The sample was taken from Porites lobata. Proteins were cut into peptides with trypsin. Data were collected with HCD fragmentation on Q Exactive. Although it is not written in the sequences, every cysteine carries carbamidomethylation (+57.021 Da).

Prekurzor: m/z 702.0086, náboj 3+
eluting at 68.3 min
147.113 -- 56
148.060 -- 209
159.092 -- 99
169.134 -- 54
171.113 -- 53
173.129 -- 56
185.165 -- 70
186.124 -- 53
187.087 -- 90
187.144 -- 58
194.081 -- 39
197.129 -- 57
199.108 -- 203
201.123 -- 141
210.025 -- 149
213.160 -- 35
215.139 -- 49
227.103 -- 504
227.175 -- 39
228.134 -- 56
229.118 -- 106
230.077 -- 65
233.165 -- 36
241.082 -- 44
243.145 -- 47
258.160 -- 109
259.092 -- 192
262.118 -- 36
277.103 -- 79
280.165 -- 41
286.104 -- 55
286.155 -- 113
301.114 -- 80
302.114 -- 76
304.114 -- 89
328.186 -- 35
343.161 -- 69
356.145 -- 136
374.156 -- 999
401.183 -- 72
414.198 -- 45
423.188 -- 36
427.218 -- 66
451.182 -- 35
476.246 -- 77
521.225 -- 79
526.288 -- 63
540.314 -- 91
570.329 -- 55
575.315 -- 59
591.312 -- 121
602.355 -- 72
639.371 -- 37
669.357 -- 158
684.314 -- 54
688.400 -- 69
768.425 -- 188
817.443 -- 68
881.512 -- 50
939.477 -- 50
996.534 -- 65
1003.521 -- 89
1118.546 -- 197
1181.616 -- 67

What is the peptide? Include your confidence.
GGKPTVEVLDNAVTSDFPEE (prob. 99%)

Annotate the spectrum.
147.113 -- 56 ?
148.060 -- 209 y1
159.092 -- 99 ?
169.134 -- 54 ?
171.113 -- 53 ?
173.129 -- 56 ?
185.165 -- 70 ?
186.124 -- 53 ?
187.087 -- 90 ?
187.144 -- 58 ?
194.081 -- 39 ?
197.129 -- 57 ?
199.108 -- 203 ?
201.123 -- 141 ?
210.025 -- 149 ?
213.160 -- 35 ?
215.139 -- 49 ?
227.103 -- 504 ?
227.175 -- 39 ?
228.134 -- 56 ?
229.118 -- 106 ?
230.077 -- 65 ?
233.165 -- 36 ?
241.082 -- 44 ?
243.145 -- 47 b3
258.160 -- 109 ?
259.092 -- 192 y2-H2O
262.118 -- 36 ?
277.103 -- 79 y2
280.165 -- 41 ?
286.104 -- 55 int TSD-H2O
286.155 -- 113 ?
301.114 -- 80 int DNA
302.114 -- 76 ?
304.114 -- 89 int TSD
328.186 -- 35 int VEV
343.161 -- 69 int LDN
356.145 -- 136 y3-H2O
374.156 -- 999 y3
401.183 -- 72 ?
414.198 -- 45 int LDNA
423.188 -- 36 ?
427.218 -- 66 int PTVE
451.182 -- 35 int TSDF
476.246 -- 77 ?
521.225 -- 79 y4
526.288 -- 63 int PTVEV
540.314 -- 91 b6
570.329 -- 55 ?
575.315 -- 59 ?
591.312 -- 121 b12^2
602.355 -- 72 ?
639.371 -- 37 int PTVEVL
669.357 -- 158 b7
684.314 -- 54 ?
688.400 -- 69 ?
768.425 -- 188 b8
817.443 -- 68 ?
881.512 -- 50 b9
939.477 -- 50 ?
996.534 -- 65 b10
1003.521 -- 89 ?
1118.546 -- 197 ?
1181.616 -- 67 b12

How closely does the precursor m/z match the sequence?
The theoretical value, m/z 702.0075, yields a relative error of +1.5 ppm.

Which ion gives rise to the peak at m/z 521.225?
The peak at m/z 521.225 is assigned to y4, which represents the last 4 residues (FPEE), charge 1+.